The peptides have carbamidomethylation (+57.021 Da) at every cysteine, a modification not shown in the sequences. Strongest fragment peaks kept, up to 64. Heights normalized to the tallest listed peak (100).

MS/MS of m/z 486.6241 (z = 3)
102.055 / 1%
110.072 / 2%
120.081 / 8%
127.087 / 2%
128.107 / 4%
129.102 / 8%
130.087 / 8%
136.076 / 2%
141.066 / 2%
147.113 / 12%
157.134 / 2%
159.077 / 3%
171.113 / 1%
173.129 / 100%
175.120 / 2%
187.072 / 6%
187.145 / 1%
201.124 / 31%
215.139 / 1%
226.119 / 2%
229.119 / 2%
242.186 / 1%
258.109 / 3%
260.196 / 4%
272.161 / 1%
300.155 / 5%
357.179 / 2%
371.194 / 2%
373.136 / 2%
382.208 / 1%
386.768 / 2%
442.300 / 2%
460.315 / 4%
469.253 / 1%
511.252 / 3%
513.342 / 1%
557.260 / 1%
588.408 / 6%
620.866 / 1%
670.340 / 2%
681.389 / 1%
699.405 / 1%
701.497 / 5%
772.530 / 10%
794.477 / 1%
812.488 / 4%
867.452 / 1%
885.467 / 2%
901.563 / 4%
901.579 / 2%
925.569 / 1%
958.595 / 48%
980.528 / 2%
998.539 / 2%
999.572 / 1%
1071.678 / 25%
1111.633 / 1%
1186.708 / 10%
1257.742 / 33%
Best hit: SLADIGEALKSIIK (confident, 99%)
Modifications: none
Elemental formula: C65H116N16O21
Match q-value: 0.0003
Stretches of unproven order: S1-L2
Annotated peaks: 102.055 = Imm-E, 129.102 = y1-H2O+, 130.087 = y1-NH3+, 147.113 = y1+, 159.077 = int AD-CO, 171.113 = int IG, 173.129 = a2+, 187.072 = int AD, 187.145 = y3++, 201.124 = b2+, 229.119 = int DI, 242.186 = y2-H2O+, 258.109 = int GEA, 260.196 = y2+, 272.161 = b3+, 300.155 = int LAD, 357.179 = int ADIG, 371.194 = int IGEA, 386.768 = y7++, 442.300 = y4-H2O+, 460.315 = y4+, 588.408 = y5+, 620.866 = y12-NH3++, 701.497 = y6+, 772.530 = y7+, 901.579 = y8+, 958.595 = y9+, 1071.678 = y10+, 1186.708 = y11+, 1257.742 = y12+

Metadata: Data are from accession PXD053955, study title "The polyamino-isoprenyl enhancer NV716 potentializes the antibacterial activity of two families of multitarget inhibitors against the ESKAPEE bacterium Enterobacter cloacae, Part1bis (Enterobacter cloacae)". The sample under study is from Enterobacter cloacae. Experimental condition: strain: ATCC 23355; material: cell lysate; extract: streptavidin enrichment of click-labelled proteins. The proteins were cleaved with trypsin. Acquisition was done on Q Exactive Plus. Where isotope peaks gave a fragment's charge, it was converted to its singly charged m/z.